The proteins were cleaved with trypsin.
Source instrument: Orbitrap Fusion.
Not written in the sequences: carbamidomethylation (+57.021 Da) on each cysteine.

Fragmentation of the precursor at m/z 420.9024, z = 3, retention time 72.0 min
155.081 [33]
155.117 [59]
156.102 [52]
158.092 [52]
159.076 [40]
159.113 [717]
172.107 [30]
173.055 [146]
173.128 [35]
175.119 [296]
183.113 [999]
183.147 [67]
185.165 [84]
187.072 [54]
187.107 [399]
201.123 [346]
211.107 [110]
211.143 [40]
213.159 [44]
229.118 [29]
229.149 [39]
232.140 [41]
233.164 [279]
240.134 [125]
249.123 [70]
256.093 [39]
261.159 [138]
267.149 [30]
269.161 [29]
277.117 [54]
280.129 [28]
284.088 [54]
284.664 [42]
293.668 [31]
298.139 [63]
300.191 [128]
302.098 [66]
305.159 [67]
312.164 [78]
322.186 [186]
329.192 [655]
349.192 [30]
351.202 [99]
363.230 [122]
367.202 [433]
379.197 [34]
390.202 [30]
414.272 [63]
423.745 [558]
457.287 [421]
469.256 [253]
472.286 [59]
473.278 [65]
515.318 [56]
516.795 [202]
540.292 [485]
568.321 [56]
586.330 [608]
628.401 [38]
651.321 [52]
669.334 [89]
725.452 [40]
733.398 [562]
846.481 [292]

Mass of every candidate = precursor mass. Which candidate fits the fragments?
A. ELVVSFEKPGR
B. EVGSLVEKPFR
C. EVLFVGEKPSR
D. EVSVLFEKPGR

D, that is, EVSVLFEKPGR. How many b and y ions does each candidate match? 9 for A, 4 for B, 3 for C and 14 for D.

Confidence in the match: 99%
Fragment assignments: [(159.113, "internal VS-CO"), (329.192, "y3"), (586.330, "y5"), (733.398, "y6"), (423.745, "y7(2+)"), (367.202, "y6(2+)"), (457.287, "y4"), (187.107, "internal VS"), (201.123, "a2"), (175.119, "y1"), (846.481, "y7"), (233.164, "internal LF-CO"), (516.795, "y9(2+)"), (261.159, "internal LF"), (300.191, "internal SVL"), (211.107, "b2-H2O"), (185.165, "internal VL-CO"), (312.164, "y3-NH3"), (249.123, "internal FE-CO"), (473.278, "y8(2+)"), (298.139, "b3-H2O"), (568.321, "y5-H2O"), (277.117, "internal FE"), (158.092, "y1-NH3"), (213.159, "internal VL"), (284.664, "y5-H2O(2+)"), (232.140, "y2"), (229.149, "y4(2+)"), (155.081, "internal PG"), (293.668, "y5(2+)"), (390.202, "internal LFE"), (229.118, "b2")]